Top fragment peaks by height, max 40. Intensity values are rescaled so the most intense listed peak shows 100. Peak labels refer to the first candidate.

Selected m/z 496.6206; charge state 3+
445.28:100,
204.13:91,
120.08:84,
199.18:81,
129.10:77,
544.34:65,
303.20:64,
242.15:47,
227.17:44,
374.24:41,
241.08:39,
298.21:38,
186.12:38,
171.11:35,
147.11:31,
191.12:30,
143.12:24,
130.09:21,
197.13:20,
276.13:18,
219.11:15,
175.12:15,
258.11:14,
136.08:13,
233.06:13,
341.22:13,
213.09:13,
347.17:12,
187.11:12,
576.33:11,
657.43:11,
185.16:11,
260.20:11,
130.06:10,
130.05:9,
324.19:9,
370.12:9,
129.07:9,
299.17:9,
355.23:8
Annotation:
| m/z | ion |
|---|---|
| 147.11 | y1 +K |
| 204.13 | y2 +G |
| 303.20 | y3 +V |
| 374.24 | y4 +A |
| 544.34 | y6 +VA |
| 657.43 | y7 +I |
| 227.17 | b2 +LI |
| 298.21 | b3 +A |
| 445.28 | b4 +F |
| 129.10 | y1-H2O |
| 130.09 | y1-NH3 |
| 186.12 | y2-H2O |
| 187.11 | y2-NH3 |
| 199.18 | a2 |
| 143.12 | int. VA-CO |
| 171.11 | int. VA |
| 191.12 | int. AF-CO |
| 219.11 | int. AF |
| 242.15 | int. VAA |
| 258.11 | int. QE |
| 276.13 | int. FQ |
| 299.17 | int. AAVG |
| 341.22 | int. VAAV |
| 347.17 | int. AFQ |
| 355.23 | int. IVAA |
| 120.08 | F immonium |
Peptide: LIAFQEEIVAAVGK
Estimated probability: 0.99
Modified residues: none
Elemental formula: C69H114N16O20
Monoisotopic mass: 1486.8395 Da
Mass error: +0.3 ppm
Order taken from the database: Q5-E7, V9-A10

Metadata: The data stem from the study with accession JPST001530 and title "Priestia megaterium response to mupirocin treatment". Sample origin: Priestia megaterium NBRC 15308 = ATCC 14581. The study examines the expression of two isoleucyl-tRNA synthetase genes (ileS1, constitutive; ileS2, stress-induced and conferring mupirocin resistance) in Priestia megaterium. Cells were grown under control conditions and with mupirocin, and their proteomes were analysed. Conditions of this sample: strain: NBRC 15308 (ATCC 14581). Cleaved with trypsin. Instrument = Q Exactive.